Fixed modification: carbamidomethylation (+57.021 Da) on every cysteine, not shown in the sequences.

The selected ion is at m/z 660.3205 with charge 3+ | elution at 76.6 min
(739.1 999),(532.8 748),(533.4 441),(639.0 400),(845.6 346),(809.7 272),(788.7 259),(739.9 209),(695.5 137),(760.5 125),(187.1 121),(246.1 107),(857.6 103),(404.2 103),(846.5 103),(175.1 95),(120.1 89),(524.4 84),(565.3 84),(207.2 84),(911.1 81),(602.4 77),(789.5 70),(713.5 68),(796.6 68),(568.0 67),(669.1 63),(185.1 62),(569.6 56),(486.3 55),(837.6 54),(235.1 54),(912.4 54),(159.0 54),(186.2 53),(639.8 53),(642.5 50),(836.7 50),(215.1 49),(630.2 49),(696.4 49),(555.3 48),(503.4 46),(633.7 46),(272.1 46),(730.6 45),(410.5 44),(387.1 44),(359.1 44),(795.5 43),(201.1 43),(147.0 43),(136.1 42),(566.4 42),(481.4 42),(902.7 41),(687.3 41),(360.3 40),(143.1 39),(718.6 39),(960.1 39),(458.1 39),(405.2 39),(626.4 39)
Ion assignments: y1+ (175.1); y4+ (565.3); y8++ (532.8); y10++ (639.0); y11++ (695.5); y12++ (739.1); y13++ (788.7); y14++ (845.6); y15++ (911.1); b2+ (159.0); b4+ (404.2); b5+ (503.4); b3-H2O+ (272.1); b4-NH3+ (387.1); immonium Y (136.1); b4+ isotope (405.2); y4+ isotope (566.4)
Best hit: ASMNVSLPDPMRDYVQR (0.99)
Modified residues: none | Monoisotopic mass: 1977.9401 Da | Intensity explained: 50% | Backbone bonds with an ion: 9 of 16 | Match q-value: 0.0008 | Source protein: Type II toxin-antitoxin system ParD family antitoxin (HKX05_05115, A0A7Y7US98) | Protein positions: 2-18 | Observed mass: 1977.940 Da | Order taken from the database: A1-S2, P8-D9, P10-D13, Y14-Q16

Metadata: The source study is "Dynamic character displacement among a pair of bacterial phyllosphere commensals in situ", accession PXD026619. The study covers Rhizobium sp. Leaf68 and Sphingomonas sp. Leaf257. Digest: trypsin. Spectra were acquired by HCD fragmentation; the instrument was Orbitrap Fusion. Expect fragment mass errors of up to 0.5 m/z.